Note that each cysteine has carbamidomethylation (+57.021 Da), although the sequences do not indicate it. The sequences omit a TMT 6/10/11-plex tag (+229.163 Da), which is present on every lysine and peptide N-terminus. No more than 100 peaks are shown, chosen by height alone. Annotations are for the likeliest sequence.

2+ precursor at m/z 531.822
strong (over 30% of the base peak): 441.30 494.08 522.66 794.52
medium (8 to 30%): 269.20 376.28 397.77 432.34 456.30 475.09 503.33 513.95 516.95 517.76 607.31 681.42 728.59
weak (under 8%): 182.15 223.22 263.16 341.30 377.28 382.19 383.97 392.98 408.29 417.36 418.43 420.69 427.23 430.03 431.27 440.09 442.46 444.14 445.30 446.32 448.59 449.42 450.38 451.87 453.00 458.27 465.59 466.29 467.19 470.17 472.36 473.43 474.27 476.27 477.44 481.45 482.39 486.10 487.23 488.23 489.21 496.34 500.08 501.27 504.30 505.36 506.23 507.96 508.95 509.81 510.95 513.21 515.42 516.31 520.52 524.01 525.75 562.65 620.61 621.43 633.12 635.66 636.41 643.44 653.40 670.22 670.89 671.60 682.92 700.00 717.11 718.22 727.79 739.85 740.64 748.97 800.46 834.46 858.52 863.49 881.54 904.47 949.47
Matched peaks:
* 522.66 = precursor-18^2
* 794.52 = b5
* 269.20 = y2
* 681.42 = b4
* 456.30 = b2
* 607.31 = y5
* 881.54 = b6
* 382.19 = y3
* 182.15 = y1
* 863.49 = b6-18
* 653.40 = a4
Peptide: LLPQLSY (95%)
Chemical formula: C48[13C]4H84N9[15N]O13
Explained intensity: 28%
Observed mass: 1061.629 Da
Termini: one end was not made by the enzyme
Stretches of unproven order: L1-L2, P3-Q4

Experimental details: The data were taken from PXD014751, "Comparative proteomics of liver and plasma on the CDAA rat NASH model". The biological source of the sample is Rattus norvegicus. Experimental condition: strain: Han Wistar (RjHan:WI); time: 12 weeks on diet; diet: CDAA and CSAA animals mixed in one TMT plex. The protease used was trypsin. Acquisition details: instrument Orbitrap Fusion Lumos, fragmentation CID. Fragment masses are of low resolution, good to about 0.5 m/z.